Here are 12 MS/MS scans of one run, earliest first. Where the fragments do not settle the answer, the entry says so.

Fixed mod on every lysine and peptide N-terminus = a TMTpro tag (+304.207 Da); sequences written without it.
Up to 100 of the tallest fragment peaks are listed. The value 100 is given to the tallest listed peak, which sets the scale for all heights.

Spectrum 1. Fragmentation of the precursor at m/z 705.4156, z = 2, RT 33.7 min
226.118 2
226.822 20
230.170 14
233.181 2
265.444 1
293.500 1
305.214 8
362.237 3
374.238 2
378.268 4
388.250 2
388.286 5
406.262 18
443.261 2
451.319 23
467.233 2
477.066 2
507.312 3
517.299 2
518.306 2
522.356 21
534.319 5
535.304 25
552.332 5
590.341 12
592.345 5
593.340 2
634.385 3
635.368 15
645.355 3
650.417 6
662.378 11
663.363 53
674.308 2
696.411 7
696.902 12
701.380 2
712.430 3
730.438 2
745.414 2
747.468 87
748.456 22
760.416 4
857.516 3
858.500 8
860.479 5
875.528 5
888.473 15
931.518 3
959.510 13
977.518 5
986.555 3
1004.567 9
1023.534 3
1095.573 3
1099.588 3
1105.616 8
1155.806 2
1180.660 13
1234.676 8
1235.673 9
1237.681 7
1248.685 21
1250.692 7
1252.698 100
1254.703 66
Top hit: TQ(+0.98)QPQAK
Conf.: 99%
Theoretical neutral mass: 1408.8171 Da | Mass error: -0.3 ppm | Bonds covered: 6 of 6 | Order not shown by the fragments: none
Marked peaks:
451.32  y1
522.36  y2
650.42  y3
747.47  y4
374.24  y4^2
875.53  y5
1004.57  y6
406.26  b1
535.30  b2
663.36  b3
760.42  b4
888.47  b5
959.51  b6
730.44  y4-17
858.50  y5-17
517.30  b2-18
645.36  b3-18
378.27  a1
507.31  a2
635.37  a3
860.48  a5
931.52  a6
696.41  prec-18^2
696.90  prec-17^2
226.12  int(QP)
305.21  whole tag

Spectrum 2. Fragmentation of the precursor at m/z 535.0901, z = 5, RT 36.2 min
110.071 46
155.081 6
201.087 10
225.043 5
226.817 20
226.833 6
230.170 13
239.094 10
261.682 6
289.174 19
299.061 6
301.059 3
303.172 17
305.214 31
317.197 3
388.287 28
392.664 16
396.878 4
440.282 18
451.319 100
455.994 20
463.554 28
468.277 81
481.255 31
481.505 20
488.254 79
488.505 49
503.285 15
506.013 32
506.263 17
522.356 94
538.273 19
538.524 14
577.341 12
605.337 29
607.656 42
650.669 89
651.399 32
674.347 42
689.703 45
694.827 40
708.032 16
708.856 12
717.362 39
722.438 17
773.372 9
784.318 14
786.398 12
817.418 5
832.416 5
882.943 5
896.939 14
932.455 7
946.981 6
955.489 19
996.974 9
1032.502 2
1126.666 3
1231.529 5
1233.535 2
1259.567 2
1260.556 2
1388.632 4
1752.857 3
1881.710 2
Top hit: YHPDRN(+0.98)QGDKEAEAK
Conf.: 55%
Competing matches: YHPDRNQ(+0.98)GDKEAEAK, probability 40%
Localization is not certain.
Marked peaks (top candidate):
451.32  y1
522.36  y2
261.68  y2^2
651.40  y3
722.44  y4
689.70  y13^3
468.28  b1
605.34  b2
303.17  b2^2
817.42  b4
694.83  b9^2
463.55  b9^3
607.66  b10^3
650.67  b11^3
674.35  b12^3
717.36  b13^3
317.20  y3-18^2
440.28  a1
577.34  a2
201.09  int(EA)
110.07  immonium H
305.21  whole tag

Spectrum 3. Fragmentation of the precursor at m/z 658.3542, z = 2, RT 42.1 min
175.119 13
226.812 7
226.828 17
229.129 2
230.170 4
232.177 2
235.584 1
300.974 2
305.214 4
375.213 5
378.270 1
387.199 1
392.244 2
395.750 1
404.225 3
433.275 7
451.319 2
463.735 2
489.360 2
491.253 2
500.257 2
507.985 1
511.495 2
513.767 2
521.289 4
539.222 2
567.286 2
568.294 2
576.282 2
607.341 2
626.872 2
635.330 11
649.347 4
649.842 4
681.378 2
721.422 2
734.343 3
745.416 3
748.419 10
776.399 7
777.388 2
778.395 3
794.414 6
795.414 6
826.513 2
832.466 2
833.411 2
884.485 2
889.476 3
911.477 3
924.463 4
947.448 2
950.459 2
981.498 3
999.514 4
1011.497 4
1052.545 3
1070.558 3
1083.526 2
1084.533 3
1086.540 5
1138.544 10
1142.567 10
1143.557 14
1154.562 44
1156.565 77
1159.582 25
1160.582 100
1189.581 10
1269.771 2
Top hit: SENLYSAAR at M+1
Conf.: 99%
Theoretical neutral mass: 1313.6900 Da | Bonds covered: 6 of 8 | Order not shown by the fragments: S6-A8
Marked peaks:
175.12  y1
404.23  y4
567.29  y5
794.41  y7
392.24  b1
521.29  b2
635.33  b3
748.42  b4
911.48  b5
229.13  y2-17
387.20  y4-17
776.40  y7-18
777.39  y7-17
607.34  a3
305.21  whole tag
568.29  y5+i
778.40  y7-17+i
795.41  y7+i

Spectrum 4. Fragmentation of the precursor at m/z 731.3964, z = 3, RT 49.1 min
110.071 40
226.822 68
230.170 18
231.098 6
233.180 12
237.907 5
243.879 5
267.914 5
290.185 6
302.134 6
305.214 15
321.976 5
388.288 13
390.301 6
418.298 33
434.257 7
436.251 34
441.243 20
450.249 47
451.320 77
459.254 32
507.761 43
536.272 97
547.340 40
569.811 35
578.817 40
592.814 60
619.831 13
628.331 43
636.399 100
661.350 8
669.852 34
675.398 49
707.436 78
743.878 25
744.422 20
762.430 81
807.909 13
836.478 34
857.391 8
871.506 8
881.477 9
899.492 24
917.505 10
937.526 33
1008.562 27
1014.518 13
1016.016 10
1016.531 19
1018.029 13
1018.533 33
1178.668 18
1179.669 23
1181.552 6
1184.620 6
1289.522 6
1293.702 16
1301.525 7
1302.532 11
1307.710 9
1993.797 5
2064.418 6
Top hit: LEQSHN(+0.98)GLATEAGQK
Conf.: 99%
Theoretical neutral mass: 2191.1730 Da | Mass error: -2.6 ppm | Bonds covered: 13 of 14 | Order not shown by the fragments: G13-Q14
Marked peaks:
451.32  y1
636.40  y3
707.44  y4
836.48  y5
937.53  y6
1008.56  y7
1178.67  y9
1293.70  y10
418.30  b1
547.34  b2
675.40  b3
762.43  b4
899.49  b5
450.25  b5^2
1014.52  b6
507.76  b6^2
536.27  b7^2
1184.62  b8
592.81  b8^2
628.33  b9^2
744.42  b4-18
881.48  b5-18
441.24  b5-18^2
669.85  b10-18^2
390.30  a1
231.10  int(TE)
302.13  int(ATE)
110.07  immonium H
305.21  whole tag
1179.67  y9+i

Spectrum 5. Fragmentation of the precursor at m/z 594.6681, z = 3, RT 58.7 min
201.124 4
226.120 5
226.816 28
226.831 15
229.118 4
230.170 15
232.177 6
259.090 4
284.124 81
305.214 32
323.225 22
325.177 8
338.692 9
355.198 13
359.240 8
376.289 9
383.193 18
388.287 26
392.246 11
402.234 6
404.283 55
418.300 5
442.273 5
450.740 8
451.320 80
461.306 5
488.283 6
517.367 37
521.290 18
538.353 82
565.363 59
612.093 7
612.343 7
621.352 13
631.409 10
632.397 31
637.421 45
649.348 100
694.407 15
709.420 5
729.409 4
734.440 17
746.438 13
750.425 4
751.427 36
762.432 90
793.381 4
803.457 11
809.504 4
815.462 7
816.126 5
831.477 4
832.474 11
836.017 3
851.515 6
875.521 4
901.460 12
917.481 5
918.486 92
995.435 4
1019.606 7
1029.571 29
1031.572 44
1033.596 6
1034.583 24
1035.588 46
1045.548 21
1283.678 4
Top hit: VLNN(+0.98)GDLGENK
Conf.: 70%
Competing matches: VLN(+0.98)NGDLGENK, probability 25%
Localization is not certain.
Marked peaks (top candidate):
451.32  y1
565.36  y2
694.41  y3
751.43  y4
404.28  b1
517.37  b2
631.41  b3
746.44  b4
803.46  b5
918.49  b6
1031.57  b7
729.41  b4-17
901.46  b6-17
376.29  a1
305.21  whole tag

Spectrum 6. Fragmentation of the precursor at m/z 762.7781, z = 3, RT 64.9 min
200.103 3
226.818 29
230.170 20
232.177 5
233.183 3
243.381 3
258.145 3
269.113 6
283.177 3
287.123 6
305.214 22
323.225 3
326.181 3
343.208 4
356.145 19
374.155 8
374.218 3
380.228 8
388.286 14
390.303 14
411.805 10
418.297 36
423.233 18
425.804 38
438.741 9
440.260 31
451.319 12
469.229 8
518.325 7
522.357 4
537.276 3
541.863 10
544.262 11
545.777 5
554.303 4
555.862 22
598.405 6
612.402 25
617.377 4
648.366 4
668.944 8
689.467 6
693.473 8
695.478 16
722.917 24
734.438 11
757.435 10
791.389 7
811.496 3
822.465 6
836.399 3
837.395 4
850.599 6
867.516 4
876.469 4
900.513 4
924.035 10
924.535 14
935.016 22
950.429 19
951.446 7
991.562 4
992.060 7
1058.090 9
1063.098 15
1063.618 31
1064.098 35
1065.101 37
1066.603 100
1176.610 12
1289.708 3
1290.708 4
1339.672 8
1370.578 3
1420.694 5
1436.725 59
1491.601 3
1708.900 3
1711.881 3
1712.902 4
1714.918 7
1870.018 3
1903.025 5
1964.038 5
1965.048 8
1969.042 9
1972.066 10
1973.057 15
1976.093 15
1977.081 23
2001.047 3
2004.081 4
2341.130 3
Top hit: IKPYLLNNGQ(-17.03)NPPAR
Conf.: 45%
Competing matches: IKPYLLNN(-17.03)GQNPPAR, probability 10%; IKPYLLN(-17.03)NGQNPPAR, probability 10%
Localization is not certain.
Marked peaks (top candidate):
343.21  y3
440.26  y4
554.30  y5
836.40  y8
1176.61  y11
1339.67  y12
1436.73  y13
935.02  y14^2
418.30  b1
850.60  b2
425.80  b2^2
555.86  b4^2
612.40  b5^2
668.94  b6^2
811.50  b9^2
924.04  b11^2
326.18  y3-17
423.23  y4-17
537.28  y5-17
390.30  a1
305.21  whole tag
924.54  b11^2+i

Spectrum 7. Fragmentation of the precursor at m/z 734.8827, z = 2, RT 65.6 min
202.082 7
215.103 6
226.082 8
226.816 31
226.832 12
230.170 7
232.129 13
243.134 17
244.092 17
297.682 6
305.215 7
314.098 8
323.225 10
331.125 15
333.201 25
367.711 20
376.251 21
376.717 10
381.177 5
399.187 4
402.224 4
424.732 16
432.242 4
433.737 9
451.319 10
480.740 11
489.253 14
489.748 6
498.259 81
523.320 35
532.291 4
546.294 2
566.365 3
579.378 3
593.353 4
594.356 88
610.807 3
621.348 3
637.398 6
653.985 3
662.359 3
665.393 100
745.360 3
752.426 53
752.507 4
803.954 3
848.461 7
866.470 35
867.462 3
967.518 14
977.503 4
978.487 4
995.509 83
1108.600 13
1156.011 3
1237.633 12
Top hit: AFAASNELEVN
Conf.: 99%
Theoretical neutral mass: 1467.7530 Da | Mass error: -1.5 ppm | Bonds covered: 9 of 10 | Order not shown by the fragments: V10-N11
Marked peaks:
232.13  y2
376.25  b1
523.32  b2
594.36  b3
665.39  b4
752.43  b5
866.47  b6
995.51  b7
1108.60  b8
1237.63  b9
215.10  y2-17
848.46  b6-18
977.50  b7-18
978.49  b7-17
566.37  a3
637.40  a4
967.52  a7
202.08  int(SN)
226.08  int(NE-18)
243.13  int(EL)
244.09  int(NE)
331.13  int(SNE)
305.22  whole tag

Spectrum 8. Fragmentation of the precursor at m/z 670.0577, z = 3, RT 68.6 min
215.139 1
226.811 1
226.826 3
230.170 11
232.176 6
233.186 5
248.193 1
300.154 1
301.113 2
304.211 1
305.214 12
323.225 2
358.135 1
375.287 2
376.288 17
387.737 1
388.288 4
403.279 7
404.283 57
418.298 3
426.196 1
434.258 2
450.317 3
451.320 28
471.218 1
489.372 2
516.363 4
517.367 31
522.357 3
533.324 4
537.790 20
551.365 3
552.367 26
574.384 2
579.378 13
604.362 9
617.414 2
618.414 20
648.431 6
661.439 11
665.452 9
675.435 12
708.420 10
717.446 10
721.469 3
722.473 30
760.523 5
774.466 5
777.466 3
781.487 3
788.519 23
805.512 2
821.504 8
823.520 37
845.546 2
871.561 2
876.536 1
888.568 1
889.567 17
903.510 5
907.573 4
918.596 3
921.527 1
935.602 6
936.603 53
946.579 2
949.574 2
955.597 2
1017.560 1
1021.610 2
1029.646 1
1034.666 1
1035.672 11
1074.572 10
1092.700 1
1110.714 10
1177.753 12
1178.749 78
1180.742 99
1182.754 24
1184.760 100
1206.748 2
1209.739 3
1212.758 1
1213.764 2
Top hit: EVALGENGIIEGAK
Conf.: 90%
Theoretical neutral mass: 2007.1498 Da | Mass error: +0.8 ppm | Bonds covered: 13 of 13 | Order not shown by the fragments: none
Marked peaks:
451.32  y1
522.36  y2
579.38  y3
708.42  y4
821.50  y5
434.26  b1
533.32  b2
604.36  b3
717.45  b4
774.47  b5
903.51  b6
1017.56  b7
1074.57  b8
305.21  whole tag

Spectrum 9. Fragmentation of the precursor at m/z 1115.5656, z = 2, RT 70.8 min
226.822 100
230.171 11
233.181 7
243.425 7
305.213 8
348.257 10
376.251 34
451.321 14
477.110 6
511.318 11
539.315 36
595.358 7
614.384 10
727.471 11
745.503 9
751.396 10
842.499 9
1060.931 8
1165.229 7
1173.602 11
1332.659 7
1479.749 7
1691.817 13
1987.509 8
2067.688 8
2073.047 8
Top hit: AYPDFSASEDDIYK at M+1
Conf.: 99%
Theoretical neutral mass: 2228.1134 Da | Bonds covered: 8 of 13 | Order not shown by the fragments: P3-D4, F5-A7, S8-D10
Marked peaks:
451.32  y1
614.38  y2
727.47  y3
842.50  y4
1173.60  y7
376.25  b1
539.32  b2
751.40  b4
348.26  a1
511.32  a2
305.21  whole tag

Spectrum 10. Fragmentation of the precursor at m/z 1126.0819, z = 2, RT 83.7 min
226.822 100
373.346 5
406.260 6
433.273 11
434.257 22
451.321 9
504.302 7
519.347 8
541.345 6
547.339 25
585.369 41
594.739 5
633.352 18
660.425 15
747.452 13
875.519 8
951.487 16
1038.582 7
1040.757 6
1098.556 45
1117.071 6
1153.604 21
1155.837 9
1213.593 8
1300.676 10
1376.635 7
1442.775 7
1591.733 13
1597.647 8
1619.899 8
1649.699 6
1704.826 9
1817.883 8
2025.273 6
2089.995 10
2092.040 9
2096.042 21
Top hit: ELLSQYDFPGD(-18.01)DTPIVR
Conf.: 45%
Competing matches: ELLSQYDFPGDD(-18.01)TPIVR, probability 45%
Localization is not certain.
Marked peaks (top candidate):
585.37  y5
951.49  y9
1098.56  y10
1213.59  y11
1376.64  y12
1591.73  y14
1704.83  y15
1817.88  y16
434.26  b1
547.34  b2
660.43  b3
747.45  b4
875.52  b5
1038.58  b6
1153.60  b7
1300.68  b8
406.26  a1
519.35  a2
1117.07  prec-18^2

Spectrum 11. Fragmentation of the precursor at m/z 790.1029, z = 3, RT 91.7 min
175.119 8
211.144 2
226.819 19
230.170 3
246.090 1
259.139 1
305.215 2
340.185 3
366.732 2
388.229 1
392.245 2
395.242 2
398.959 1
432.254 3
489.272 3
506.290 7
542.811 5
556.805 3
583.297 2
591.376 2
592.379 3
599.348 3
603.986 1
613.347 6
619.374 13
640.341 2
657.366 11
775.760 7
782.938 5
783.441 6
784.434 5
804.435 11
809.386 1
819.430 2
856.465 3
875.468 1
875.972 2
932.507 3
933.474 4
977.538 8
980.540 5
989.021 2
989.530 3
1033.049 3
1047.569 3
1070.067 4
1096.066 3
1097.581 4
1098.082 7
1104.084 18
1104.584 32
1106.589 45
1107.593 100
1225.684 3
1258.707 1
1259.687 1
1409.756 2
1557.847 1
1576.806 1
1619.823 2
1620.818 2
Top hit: SNLIGMGILPLEFPQGVTR plus a sodium ion in place of a proton (+21.982 Da), site not determined
Conf.: 90%
Marked peaks:
175.12  y1
432.25  y4
657.37  y6
804.44  y7
583.30  y10^2
875.47  y16^2
989.02  y18^2
392.25  b1
506.29  b2
619.37  b3
977.54  b7
259.14  y2-17
640.34  y6-17
1619.82  y15-17
591.38  a3
784.43  prec-17^3
246.09  int(GMG)
305.22  whole tag
875.97  y16^2+i
989.53  y18^2+i
1620.82  y15-17+i

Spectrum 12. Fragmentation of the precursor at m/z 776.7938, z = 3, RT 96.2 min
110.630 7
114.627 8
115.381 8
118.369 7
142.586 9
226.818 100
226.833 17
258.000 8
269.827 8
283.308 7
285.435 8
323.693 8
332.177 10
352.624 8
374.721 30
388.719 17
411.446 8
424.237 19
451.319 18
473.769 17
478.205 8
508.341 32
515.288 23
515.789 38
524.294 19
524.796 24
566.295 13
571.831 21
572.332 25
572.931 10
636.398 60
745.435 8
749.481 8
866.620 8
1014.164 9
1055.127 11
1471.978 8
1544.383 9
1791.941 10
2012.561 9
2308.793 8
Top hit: M(+15.99)NPIAVTLLTGFLGAGK at M+1
Conf.: 90%
Theoretical neutral mass: 2326.3580 Da | Bonds covered: 5 of 16 | Order not shown by the fragments: M1-N2, P3-F12, G14-A15
Marked peaks:
451.32  y1
508.34  y2
636.40  y4
749.48  y5
566.30  b2

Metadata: Enzyme used for proteolysis: trypsin. MS/MS acquired on Orbitrap Fusion Lumos.